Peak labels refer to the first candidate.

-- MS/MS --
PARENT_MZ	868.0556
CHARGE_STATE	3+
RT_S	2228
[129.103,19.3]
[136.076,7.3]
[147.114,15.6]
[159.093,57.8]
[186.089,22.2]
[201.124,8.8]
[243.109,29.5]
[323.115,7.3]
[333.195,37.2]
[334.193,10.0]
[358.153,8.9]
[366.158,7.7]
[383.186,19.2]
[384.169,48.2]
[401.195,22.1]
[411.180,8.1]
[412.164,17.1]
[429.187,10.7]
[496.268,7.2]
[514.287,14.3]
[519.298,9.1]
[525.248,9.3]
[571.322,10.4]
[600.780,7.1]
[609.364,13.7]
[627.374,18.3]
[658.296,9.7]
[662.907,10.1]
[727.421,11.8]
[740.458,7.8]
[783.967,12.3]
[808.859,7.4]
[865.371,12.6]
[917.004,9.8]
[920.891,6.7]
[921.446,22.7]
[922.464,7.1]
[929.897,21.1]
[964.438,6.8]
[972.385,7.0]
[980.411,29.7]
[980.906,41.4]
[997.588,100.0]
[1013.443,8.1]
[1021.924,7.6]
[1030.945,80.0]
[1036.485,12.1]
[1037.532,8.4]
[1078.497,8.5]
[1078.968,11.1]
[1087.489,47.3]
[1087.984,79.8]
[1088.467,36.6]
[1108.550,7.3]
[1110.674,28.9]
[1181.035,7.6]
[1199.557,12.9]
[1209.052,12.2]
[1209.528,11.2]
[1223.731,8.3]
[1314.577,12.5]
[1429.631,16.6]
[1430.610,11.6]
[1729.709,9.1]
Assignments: y1-H2O (129.103), immonium Y (136.076), y1 (147.114), immonium W (159.093), b2 (186.089), b3 (243.109), y2 (333.195), int. NGW (358.153), a4 (401.195), b4-H2O (411.180), b4-NH3 (412.164), b4 (429.187), y4 (519.298), b5-NH3 (525.248), y13^2 (865.371), y14-H2O^2 (920.891), y7 (921.446), y14^2 (929.897), y15^2 (980.411), y15^2 isotope (980.906), y16-H2O^2 (1021.924), y16^2 (1030.945), y8 (1036.485), y17-H2O^2 (1078.497), y17-NH3^2 (1078.968), y17^2 (1087.489), y17^2 isotope (1087.984), y9 (1199.557), y19^2 (1209.052), y10 (1314.577), y11 (1429.631), y13 (1729.709)
Matches:
1. ANGWLTTENWDDYDMRDSVWK, 0.99
Calculated monoisotopic mass: 2601.1231 Da
Mass error: +8.4 ppm
Matched intensity: 59%
Backbone bonds with an ion: 15 of 20
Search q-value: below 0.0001
Protein: B12-binding domain-containing radical SAM protein (C3Y92_03580, A0A4P6HGX7)
Location: 407-427
Precursor neutral mass: 2601.145 Da
Apparently also in the isolation window: GIIETLLPKVEAVAQR (2+, m/z 869.02): b5 (514.287), b6 (627.374), b7 (740.458), y9 (997.588), y10 (1110.674)

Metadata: Label-free proteomics of sulfate-reducing bacteria grown on different alcohols as electron donors, with lactate as a non-alcohol control, to identify the alcohol dehydrogenases and aldehyde oxidoreductases used. Desulfofundulus kuznetsovii TPOSR was grown on methanol, ethanol, propanediols, butanol, pentanol and heptanol, with and without cobalt and vitamin B12. Desulfofundulus australicum and Solidesulfovibrio carbinolicus were grown on methanol, ethanol and lactate, in biological triplicates. Experimental condition: material: cells; genotype: wild type; treatment: electron donor: ethanol; dose: 20 mM; medium: sulfate basal medium with cobalt and vitamin B12; time: mid-exponential phase. Enzyme: trypsin. MS/MS on Orbitrap Exploris 480, fragmentation by HCD.